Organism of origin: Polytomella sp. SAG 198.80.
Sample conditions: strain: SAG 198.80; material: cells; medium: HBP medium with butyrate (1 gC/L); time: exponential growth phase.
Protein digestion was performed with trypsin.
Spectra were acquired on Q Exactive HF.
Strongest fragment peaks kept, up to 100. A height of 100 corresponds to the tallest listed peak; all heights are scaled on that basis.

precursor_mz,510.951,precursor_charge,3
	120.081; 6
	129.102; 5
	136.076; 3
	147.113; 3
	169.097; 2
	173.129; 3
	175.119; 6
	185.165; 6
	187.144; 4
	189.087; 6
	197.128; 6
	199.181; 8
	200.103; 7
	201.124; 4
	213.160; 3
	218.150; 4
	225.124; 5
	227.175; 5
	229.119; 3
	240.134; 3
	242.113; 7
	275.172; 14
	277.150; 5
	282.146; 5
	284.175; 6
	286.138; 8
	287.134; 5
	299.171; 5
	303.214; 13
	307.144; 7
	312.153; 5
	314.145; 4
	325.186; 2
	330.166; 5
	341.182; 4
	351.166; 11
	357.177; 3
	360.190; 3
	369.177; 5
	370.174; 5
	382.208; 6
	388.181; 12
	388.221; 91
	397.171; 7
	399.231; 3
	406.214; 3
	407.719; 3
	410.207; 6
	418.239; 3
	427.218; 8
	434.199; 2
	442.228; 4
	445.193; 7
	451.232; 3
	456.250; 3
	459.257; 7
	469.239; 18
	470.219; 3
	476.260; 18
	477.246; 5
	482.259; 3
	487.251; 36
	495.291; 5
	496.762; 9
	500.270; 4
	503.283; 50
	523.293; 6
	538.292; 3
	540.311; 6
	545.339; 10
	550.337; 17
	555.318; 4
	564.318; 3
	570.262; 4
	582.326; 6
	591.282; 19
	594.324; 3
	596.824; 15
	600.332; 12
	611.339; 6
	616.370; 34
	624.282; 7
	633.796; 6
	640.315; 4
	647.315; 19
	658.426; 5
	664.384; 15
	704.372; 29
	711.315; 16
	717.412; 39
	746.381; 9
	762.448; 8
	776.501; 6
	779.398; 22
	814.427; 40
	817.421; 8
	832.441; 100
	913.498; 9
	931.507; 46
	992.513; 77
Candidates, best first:
#1 TSAQVLVDTIDLGAK - near certain, 99%
Mods: none
Elemental formula: C66H115N17O24
Share of listed intensity explained: 44%
Bonds covered: 11 of 14
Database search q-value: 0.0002
From protein: 3-hydroxyacyl-CoA dehydrogenase (PPAR00522_LOCUS4198, A0A7S0UTE4)
Location: 467-481
Precursor neutral mass: 1529.831 Da
Order taken from the database: T1-S2, A3-Q4, D11-L12
Peak labels:
y8: 832.441
y5: 503.283
y9: 931.507
b8: 814.427
y7: 717.412
b5: 487.251
y6: 616.370
b5-H2O: 469.239
y3: 275.172
b6: 600.332
b4: 388.181
y9-H2O: 913.498
int(DLG): 286.138
a5: 459.257
b3-H2O: 242.113
int(DTID): 445.193
b2: 189.087
b6-H2O: 582.326
int(DTI-H2O): 312.153
int(AQV): 299.171
y1-H2O: 129.102
int(SAQ): 287.134
int(DTI): 330.166
b4-H2O: 370.174
y2: 218.150
y2-NH3: 201.124
int(DLGA): 357.177
b5-NH3: 470.219
y1: 147.113
y8-H2O++: 407.719
a4: 360.190